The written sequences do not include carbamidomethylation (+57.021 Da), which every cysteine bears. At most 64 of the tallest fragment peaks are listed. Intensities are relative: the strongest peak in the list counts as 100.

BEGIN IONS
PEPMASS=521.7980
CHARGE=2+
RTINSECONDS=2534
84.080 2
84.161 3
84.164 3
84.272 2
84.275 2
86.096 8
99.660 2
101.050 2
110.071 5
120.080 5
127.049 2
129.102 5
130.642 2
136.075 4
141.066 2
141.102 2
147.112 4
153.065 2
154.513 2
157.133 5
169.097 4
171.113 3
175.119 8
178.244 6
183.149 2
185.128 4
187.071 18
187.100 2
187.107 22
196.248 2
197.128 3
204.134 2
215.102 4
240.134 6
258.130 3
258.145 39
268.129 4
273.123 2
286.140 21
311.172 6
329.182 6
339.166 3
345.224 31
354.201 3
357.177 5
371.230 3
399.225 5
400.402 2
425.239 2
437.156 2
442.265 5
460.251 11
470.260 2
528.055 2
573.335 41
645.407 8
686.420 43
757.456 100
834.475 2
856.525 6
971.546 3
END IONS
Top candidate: AN[+0.9840]VAILDGIR 99%
Chemical formula: C45H79N13O15 | Calculated mass: 1041.5819 Da | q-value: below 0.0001 | Source protein: Ribosome-recycling factor (frr, A0A0H5B560) | Position in protein: 34-43 | Protein's organism: Prevotella intermedia | Residues whose order the peaks leave open: G8-I9
Fragment annotation:
L/I immonium: 86.10
internal AI-CO: 157.13
internal VA: 171.11
y1: 175.12
internal AI: 185.13
b2: 187.07
internal N[+0.9840]V-CO: 187.11
internal N[+0.9840]V: 215.10
a3: 258.15
b3-H2O: 268.13
b3: 286.14
a4: 329.18
b4-H2O: 339.17
y3: 345.22
b4: 357.18
internal N[+0.9840]VAI: 399.23
a5: 442.27
y4: 460.25
b5: 470.26
y5: 573.34
y6: 686.42
y7: 757.46
y8: 856.53
y9: 971.55

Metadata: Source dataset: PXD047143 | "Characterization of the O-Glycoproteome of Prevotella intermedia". Origin (species): Prevotella intermedia ATCC 25611 = DSM 20706. Sample conditions: strain: ATCC 25611. Proteolytic enzyme: trypsin. MS instrument: Orbitrap Fusion Lumos | fragmentation: HCD.